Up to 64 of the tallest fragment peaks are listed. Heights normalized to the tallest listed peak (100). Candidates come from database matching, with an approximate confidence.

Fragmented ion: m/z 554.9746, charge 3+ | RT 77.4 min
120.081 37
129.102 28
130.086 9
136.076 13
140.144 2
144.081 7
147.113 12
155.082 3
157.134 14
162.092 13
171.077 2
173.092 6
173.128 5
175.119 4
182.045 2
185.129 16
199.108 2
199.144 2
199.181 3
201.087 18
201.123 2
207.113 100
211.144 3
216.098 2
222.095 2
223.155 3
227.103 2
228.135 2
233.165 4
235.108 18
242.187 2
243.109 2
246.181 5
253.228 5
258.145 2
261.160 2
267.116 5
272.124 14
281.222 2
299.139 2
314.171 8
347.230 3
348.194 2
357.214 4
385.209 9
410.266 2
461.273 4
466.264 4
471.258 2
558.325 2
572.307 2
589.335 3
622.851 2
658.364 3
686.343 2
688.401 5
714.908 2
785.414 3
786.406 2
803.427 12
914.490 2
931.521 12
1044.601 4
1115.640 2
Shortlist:
* SFLAEAIKDVQNTVK, 99%
Theoretical neutral mass: 1661.8988 Da; Bond coverage: 13 of 14; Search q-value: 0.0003; Protein: GMP synthase [glutamine-hydrolyzing] (guaA, Q73LZ4); Protein's organism: Treponema denticola; Precursor neutral mass: 1661.902 Da
Assignments:
120.081 37 imm F
129.102 28 y1-H2O
130.086 9 y1-NH3
136.076 13 unassigned
140.144 2 unassigned
144.081 7 unassigned
147.113 12 y1
155.082 3 unassigned
157.134 14 int LA-CO
162.092 13 unassigned
171.077 2 unassigned
173.092 6 int AE-CO
173.128 5 int TV-CO
175.119 4 unassigned
182.045 2 unassigned
185.129 16 int LA
199.108 2 unassigned
199.144 2 unassigned
199.181 3 unassigned
201.087 18 int AE
201.123 2 int TV
207.113 100 a2
211.144 3 unassigned
216.098 2 int NT
222.095 2 unassigned
223.155 3 unassigned
227.103 2 unassigned
228.135 2 int VQ
233.165 4 int FL-CO
235.108 18 b2
242.187 2 int IK
243.109 2 int QN
246.181 5 y2
253.228 5 unassigned
258.145 2 unassigned
261.160 2 int FL
267.116 5 unassigned
272.124 14 int AEA
281.222 2 unassigned
299.139 2 unassigned
314.171 8 int LAE
347.230 3 y3
348.194 2 b3
357.214 4 int IKD
385.209 9 int LAEA
410.266 2 unassigned
461.273 4 y4
466.264 4 y8++
471.258 2 int KDVQ
558.325 2 y10++
572.307 2 y5-NH3
589.335 3 y5
622.851 2 y11++
658.364 3 y12++
686.343 2 unassigned
688.401 5 y6
714.908 2 y13++
785.414 3 y7-H2O
786.406 2 y7-NH3
803.427 12 y7
914.490 2 y8-NH3
931.521 12 y8
1044.601 4 y9
1115.640 2 y10

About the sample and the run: This sample is of Treponema denticola ATCC 35405 origin. Conditions of this sample: strain: ATCC 35405. The protein sample was treated with trypsin for digestion. Which instrument and fragmentation? Q Exactive and HCD.